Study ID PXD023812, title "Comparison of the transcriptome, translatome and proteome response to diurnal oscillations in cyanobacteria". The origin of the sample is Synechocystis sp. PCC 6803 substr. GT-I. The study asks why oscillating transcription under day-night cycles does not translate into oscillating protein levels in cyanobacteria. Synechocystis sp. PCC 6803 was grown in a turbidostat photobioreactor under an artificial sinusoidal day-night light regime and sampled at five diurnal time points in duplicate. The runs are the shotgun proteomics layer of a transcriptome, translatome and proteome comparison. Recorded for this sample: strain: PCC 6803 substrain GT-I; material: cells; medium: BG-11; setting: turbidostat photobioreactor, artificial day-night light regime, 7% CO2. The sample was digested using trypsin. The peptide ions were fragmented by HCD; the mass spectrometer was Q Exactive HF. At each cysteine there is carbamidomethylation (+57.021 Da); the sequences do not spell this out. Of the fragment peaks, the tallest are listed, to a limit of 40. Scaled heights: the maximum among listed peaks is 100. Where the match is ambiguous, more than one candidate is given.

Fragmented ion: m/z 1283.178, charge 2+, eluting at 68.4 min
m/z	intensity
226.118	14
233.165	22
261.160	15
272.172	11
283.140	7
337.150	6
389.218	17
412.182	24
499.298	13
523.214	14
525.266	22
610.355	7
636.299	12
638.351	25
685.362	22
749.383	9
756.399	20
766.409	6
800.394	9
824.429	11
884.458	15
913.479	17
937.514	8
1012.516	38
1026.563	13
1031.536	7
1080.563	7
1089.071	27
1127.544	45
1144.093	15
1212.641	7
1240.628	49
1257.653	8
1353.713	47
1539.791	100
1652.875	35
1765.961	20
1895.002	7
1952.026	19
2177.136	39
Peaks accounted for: 226.118 (int(QP)), 233.165 (a_2+), 261.160 (b_2+), 272.172 (y_2+), 283.140 (int(PQG)), 389.218 (b_3+), 412.182 (int(PQGE)), 499.298 (y_4+), 525.266 (int(PQGEL)), 638.351 (int(PQGELI)), 685.362 (y_6+), 756.399 (y_7+), 800.394 (b_7+), 884.458 (y_8+), 913.479 (b_8+), 1012.516 (y_9+), 1026.563 (b_9+), 1031.536 (y_18-H2O++), 1080.563 (y_19-NH3++), 1089.071 (y_19++), 1127.544 (y_10+), 1144.093 (y_20-H2O++), 1212.641 (b_10+), 1240.628 (y_11+), 1353.713 (y_12+), 1539.791 (y_13+), 1652.875 (y_14+), 1765.961 (y_15+), 1895.002 (y_16+), 1952.026 (y_17+), 2177.136 (y_19+)
Shortlist: {"FIQPQGELIWLLDQQAGENLRP": "99%"}
Chemical formula: C117H181N31O34; Intensity explained: 90%; Bond coverage: 16 of 21; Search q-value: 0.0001; Source protein: 6-phosphogluconolactonase (pgl, P74618); Location: 219-240; Protein's organism: Synechocystis sp.; Neutral mass: 2564.341 Da; Order taken from the database: F1-I2, P4-Q5, G17-E18, N19-L20, R21-P22